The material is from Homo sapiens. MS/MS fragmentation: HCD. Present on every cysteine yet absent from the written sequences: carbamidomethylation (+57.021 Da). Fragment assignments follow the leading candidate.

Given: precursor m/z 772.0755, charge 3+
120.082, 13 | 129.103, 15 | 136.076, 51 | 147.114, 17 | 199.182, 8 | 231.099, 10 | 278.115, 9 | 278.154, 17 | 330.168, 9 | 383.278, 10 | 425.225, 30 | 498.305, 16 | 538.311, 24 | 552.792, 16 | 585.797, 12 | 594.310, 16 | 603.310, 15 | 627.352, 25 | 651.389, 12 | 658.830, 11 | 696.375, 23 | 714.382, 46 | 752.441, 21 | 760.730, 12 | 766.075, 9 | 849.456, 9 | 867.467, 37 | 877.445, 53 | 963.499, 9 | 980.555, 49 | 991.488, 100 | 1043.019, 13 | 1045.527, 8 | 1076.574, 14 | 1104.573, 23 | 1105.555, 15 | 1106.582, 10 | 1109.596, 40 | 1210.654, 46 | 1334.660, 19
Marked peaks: 147.114 = y1 +K, 278.154 = y2 +M, 425.225 = y3 +F, 538.311 = y4 +L, 651.389 = y5 +I, 752.441 = y6 +T, 867.467 = y7 +D, 980.555 = y8 +L, 1109.596 = y9 +E, 1210.654 = y10 +T, 383.278 = b3 +RII, 498.305 = b4 +D, 627.352 = b5 +E, 714.382 = b6 +S, 877.445 = b7 +Y, 991.488 = b8 +N, 1104.573 = b9 +L, 552.792 = b9^2, 603.310 = b10^2 +T, 1334.660 = b11 +E, 129.103 = y1-H2O, 849.456 = y7-H2O, 696.375 = b6-H2O, 594.310 = b10-H2O^2, 658.830 = b11-H2O^2, 963.499 = a8, 1076.574 = a9, 766.075 = precursor-H2O^3, 231.099 = int. TE, 278.115 = int. YN, 330.168 = int. LDT, 120.082 = imm. F, 136.076 = imm. Y
Best match: RIIDESYNLTELDTILFMK 99%
Modified residues: none; Order not shown by the fragments: R1-I3